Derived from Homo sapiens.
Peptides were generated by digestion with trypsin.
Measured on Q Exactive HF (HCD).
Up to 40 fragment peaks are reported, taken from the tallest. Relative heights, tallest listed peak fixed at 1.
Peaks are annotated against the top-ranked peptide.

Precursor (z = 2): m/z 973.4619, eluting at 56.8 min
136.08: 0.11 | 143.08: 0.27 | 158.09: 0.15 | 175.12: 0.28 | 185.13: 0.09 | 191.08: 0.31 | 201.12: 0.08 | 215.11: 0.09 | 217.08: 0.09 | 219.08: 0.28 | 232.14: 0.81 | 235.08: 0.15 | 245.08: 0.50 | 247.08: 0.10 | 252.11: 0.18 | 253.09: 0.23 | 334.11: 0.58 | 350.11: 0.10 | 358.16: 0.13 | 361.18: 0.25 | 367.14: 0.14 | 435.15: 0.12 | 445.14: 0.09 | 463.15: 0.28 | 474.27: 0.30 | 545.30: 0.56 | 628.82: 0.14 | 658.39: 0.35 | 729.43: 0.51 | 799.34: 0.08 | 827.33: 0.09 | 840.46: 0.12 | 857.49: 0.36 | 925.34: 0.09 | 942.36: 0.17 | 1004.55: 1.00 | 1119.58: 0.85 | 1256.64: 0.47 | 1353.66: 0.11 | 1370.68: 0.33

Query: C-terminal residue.
That is arginine (R).

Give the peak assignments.
y1-NH3 158.09 | y1 175.12 | internal-AL 185.13 | a2 191.08 | y2-NH3 215.11 | internal-DE-CO 217.08 | b2 219.08 | y2 232.14 | internal-DE 245.08 | internal-MD 247.08 | internal-NH 252.11 | internal-HD 253.09 | b3 334.11 | internal-DEL 358.16 | y3 361.18 | internal-NHD 367.14 | a4 435.15 | b4-H2O 445.14 | b4 463.15 | y4 474.27 | y5 545.30 | y11^2 628.82 | y6 658.39 | y7 729.43 | a7 799.34 | b7 827.33 | y8-NH3 840.46 | y8 857.49 | b8-NH3 925.34 | b8 942.36 | y9 1004.55 | y10 1119.58 | y11 1256.64 | y12-NH3 1353.66 | y12 1370.68

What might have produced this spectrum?
SMDELNHDFQALALEGR
Posterior probability: 99%